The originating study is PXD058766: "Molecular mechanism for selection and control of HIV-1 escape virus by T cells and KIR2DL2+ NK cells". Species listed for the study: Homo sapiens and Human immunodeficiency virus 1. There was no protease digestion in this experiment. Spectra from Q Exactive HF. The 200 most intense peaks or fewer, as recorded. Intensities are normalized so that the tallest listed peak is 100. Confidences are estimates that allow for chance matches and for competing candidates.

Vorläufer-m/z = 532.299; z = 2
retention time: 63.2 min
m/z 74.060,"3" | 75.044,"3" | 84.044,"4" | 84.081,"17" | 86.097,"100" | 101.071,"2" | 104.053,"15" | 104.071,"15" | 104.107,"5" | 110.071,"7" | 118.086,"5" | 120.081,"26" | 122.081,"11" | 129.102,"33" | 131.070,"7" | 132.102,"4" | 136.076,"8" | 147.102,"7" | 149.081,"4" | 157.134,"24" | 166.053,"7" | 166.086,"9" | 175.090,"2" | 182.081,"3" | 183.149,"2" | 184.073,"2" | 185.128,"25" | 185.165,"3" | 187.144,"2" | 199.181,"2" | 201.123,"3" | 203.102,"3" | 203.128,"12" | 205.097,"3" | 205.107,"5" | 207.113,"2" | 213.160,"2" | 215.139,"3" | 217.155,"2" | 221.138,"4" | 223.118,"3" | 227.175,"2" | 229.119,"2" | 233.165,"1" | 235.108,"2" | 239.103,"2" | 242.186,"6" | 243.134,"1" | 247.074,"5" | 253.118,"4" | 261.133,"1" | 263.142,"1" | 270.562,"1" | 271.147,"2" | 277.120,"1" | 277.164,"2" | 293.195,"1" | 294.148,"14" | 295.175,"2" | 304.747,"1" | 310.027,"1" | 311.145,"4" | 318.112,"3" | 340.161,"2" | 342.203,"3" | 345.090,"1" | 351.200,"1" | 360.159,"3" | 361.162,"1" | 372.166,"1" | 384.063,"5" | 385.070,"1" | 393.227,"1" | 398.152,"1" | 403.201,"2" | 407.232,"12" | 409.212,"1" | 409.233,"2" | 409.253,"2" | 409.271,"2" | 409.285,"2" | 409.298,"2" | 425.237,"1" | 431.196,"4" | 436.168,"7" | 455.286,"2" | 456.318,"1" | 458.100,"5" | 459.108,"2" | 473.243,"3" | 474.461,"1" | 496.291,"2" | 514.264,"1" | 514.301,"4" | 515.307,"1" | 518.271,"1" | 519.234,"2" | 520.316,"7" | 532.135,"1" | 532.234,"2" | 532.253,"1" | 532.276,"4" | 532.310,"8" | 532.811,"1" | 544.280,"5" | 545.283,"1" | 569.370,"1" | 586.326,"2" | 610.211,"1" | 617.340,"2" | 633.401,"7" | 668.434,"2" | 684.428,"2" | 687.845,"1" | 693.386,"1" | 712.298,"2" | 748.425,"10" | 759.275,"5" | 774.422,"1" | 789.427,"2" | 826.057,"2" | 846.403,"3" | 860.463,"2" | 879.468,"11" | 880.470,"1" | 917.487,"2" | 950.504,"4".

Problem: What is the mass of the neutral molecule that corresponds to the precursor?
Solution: 1062.583 Da. Working: subtract the proton mass 1.00728 from the m/z, then multiply by 2.

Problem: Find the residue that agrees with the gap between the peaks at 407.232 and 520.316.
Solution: Observed 113.084, residue mass 113.084, matched to leucine or isoleucine (L/I).

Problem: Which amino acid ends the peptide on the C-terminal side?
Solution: M, methionine.

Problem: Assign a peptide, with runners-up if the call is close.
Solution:
1) IAMDLILKM(ox): 0.99

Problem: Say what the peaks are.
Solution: [(84.081, "K-NH3 immonium"), (86.097, "L/I immonium"), (104.053, "M immonium"), (157.134, "a2"), (166.053, "y1"), (185.128, "b2"), (199.181, "int(LI-CO)"), (201.123, "int(DL-CO)"), (227.175, "int(LI)"), (229.119, "int(DL)"), (242.186, "int(LK)"), (247.074, "int(MD)"), (277.120, "y2-NH3"), (294.148, "y2"), (318.112, "int(AMD)"), (342.203, "int(DLI)"), (360.159, "int(MDL)"), (361.162, "int(MDL) 13C"), (403.201, "a4"), (407.232, "y3"), (431.196, "b4"), (455.286, "int(DLIL)"), (456.318, "y4-CH4SO"), (473.243, "int(MDLI)"), (520.316, "y4"), (544.280, "b5"), (545.283, "b5 13C"), (633.401, "y5"), (684.428, "y6-CH4SO"), (748.425, "y6"), (879.468, "y7"), (880.470, "y7 13C"), (950.504, "y8")]

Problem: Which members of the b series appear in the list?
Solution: b2, b4 and b5.

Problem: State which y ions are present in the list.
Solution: y1, y2, y3, y4, y5, y6, y7 and y8.